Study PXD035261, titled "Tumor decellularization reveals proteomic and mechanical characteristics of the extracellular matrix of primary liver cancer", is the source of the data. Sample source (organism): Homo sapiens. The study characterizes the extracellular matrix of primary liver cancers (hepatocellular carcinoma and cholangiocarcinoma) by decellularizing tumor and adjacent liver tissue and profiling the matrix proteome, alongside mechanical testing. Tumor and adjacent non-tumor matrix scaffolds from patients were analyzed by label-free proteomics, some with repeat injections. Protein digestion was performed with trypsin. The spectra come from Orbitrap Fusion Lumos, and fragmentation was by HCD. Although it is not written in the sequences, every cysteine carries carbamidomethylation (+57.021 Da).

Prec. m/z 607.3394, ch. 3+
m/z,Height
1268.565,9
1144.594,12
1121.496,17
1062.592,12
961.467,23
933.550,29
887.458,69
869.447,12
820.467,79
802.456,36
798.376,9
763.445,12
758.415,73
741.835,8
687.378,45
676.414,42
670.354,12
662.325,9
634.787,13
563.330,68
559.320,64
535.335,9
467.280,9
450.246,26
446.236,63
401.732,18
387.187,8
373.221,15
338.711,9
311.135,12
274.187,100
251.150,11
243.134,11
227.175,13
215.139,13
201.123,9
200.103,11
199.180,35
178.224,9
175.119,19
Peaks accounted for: 175.12 is y1 +R, 274.19 is y2 +V, 446.24 is y4 +GD, 559.32 is y5 +L, 687.38 is y6 +Q, 758.42 is y7 +A, 887.46 is y8 +E, 1144.59 is y11 +SGI, 251.15 is b2 +HI, 450.25 is b4 +QA, 563.33 is b5 +L, 676.41 is b6 +I, 338.71 is b6++, 763.45 is b7 +S, 820.47 is b8 +G, 933.55 is b9 +I, 467.28 is b9++, 1062.59 is b10 +E, 670.35 is y6-NH3, 869.45 is y8-H2O, 373.22 is b7-H2O++, 802.46 is b8-H2O, 401.73 is b8-H2O++, 535.34 is a5, 199.18 is int LI-CO, 200.10 is int QA, 201.12 is int IS, 215.14 is int IE-CO, 227.18 is int LI, 243.13 is int IE, 387.19 is int SGIE
Shortlist:
1. HIQALISGIEAQLGDVR [confident, 99%]
Mods: none
Error: +0.6 ppm
Bond coverage: 13 of 16
Observed mass: 1818.996 Da
Order taken from the database: H1-I2, Q3-A4, G14-D15